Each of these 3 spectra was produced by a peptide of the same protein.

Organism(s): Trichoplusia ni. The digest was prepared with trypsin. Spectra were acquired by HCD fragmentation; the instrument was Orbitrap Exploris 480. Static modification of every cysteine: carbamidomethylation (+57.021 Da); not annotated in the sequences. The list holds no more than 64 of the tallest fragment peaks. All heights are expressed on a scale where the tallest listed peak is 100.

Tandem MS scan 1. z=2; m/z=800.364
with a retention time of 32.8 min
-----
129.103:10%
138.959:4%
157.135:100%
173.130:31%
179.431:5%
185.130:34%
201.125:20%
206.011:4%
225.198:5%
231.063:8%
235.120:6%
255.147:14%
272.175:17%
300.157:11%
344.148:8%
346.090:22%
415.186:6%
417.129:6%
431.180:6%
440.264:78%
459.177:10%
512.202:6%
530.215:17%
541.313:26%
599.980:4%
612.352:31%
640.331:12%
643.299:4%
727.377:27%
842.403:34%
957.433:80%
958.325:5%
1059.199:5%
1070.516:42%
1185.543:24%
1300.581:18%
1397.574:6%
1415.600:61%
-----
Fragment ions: 272.175 is y2 | 440.264 is y4 | 541.313 is y5 | 612.352 is y6 | 727.377 is y7 | 842.403 is y8 | 957.433 is y9 | 1070.516 is y10 | 1185.543 is y11 | 1300.581 is y12 | 1415.600 is y13 | 185.130 is b2 | 300.157 is b3 | 415.186 is b4 | 530.215 is b5 | 643.299 is b6 | 255.147 is y2-NH3 | 1397.574 is y13-H2O | 512.202 is b5-H2O | 157.135 is a2 | 231.063 is internal DD | 344.148 is internal IDD | 346.090 is internal DDD | 417.129 is internal DDDA | 459.177 is internal IDDD
Likeliest peptide: AIDDDLDDDATPAPR
Certainty: confident
Not ruled out: nothing close

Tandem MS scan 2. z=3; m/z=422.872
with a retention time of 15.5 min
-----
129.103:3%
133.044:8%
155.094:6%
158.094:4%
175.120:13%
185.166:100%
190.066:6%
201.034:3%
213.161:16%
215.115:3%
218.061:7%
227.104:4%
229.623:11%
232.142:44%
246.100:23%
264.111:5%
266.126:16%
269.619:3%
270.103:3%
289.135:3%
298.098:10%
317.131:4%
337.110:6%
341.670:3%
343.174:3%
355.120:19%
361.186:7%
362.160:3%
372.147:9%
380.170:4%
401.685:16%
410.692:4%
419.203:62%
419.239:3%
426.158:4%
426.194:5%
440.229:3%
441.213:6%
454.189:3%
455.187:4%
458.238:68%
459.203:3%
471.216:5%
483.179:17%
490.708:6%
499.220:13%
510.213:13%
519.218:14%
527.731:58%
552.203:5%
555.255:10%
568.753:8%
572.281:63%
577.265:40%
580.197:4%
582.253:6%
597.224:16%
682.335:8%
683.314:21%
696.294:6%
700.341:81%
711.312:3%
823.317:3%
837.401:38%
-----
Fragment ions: 175.120 is y1 | 232.142 is y2 | 361.186 is y3 | 458.238 is y4 | 229.623 is y4²⁺ | 572.281 is y5 | 700.341 is y6 | 837.401 is y7 | 419.203 is y7²⁺ | 499.220 is y8²⁺ | 527.731 is y9²⁺ | 577.265 is y10²⁺ | 213.161 is b2 | 158.094 is y1-NH3 | 215.115 is y2-NH3 | 343.174 is y3-H2O | 440.229 is y4-H2O | 441.213 is y4-NH3 | 555.255 is y5-NH3 | 682.335 is y6-H2O | 683.314 is y6-NH3 | 341.670 is y6-H2O²⁺ | 410.692 is y7-NH3²⁺ | 490.708 is y8-NH3²⁺ | 519.218 is y9-NH3²⁺ | 568.753 is y10-NH3²⁺ | 185.166 is a2 | 190.066 is internal GC-CO | 218.061 is internal GC | 227.104 is internal PE | 266.126 is internal HQ | 270.103 is internal CH-CO | 298.098 is internal CH | 317.131 is internal VGC | 355.120 is internal GCH | 380.170 is internal HQN | 426.158 is internal CHQ | 454.189 is internal VGCH | 483.179 is internal GCHQ | 133.044 is imm(C(cam))
Likeliest peptide: LVGCHQNPEGR
Certainty: confident
Not ruled out: nothing close

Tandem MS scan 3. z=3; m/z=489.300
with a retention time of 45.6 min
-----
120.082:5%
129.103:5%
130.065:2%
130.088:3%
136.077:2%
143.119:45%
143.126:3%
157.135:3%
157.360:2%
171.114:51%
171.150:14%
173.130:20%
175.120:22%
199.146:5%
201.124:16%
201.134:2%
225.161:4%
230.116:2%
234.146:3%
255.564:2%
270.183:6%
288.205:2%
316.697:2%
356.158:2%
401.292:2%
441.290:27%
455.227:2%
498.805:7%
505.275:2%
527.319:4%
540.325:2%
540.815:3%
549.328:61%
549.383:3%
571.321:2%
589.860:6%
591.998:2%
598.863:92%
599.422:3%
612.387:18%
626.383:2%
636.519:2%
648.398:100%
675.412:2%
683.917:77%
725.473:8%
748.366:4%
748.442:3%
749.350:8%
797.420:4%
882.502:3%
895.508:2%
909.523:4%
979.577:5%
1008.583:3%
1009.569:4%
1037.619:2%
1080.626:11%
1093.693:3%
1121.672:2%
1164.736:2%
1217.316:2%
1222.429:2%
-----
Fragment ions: 175.120 is y1 | 288.205 is y2 | 401.292 is y3 | 612.387 is y5 | 725.473 is y6 | 441.290 is y7²⁺ | 498.805 is y8²⁺ | 549.328 is y9²⁺ | 598.863 is y10²⁺ | 648.398 is y11²⁺ | 683.917 is y12²⁺ | 171.114 is b2 | 270.183 is b3 | 979.577 is y8-NH3 | 1080.626 is y9-NH3 | 540.325 is y9-H2O²⁺ | 540.815 is y9-NH3²⁺ | 143.119 is a2 | 171.150 is internal VV-CO | 173.130 is internal VT-CO | 199.146 is internal VV | 201.124 is internal VT
Likeliest peptide: VAVVTDRLPNIIR
Certainty: confident
Not ruled out: nothing close

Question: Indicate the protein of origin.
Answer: non-specific protein-tyrosine kinase (LOC113495033, A0A7E5VM51).

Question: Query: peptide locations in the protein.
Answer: VAVVTDRLPNIIR (10-22), LVGCHQNPEGR (394-404), AIDDDLDDDATPAPR (813-827).

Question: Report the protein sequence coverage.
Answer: The peptides include 39 of the 1111 residues of the protein (4%).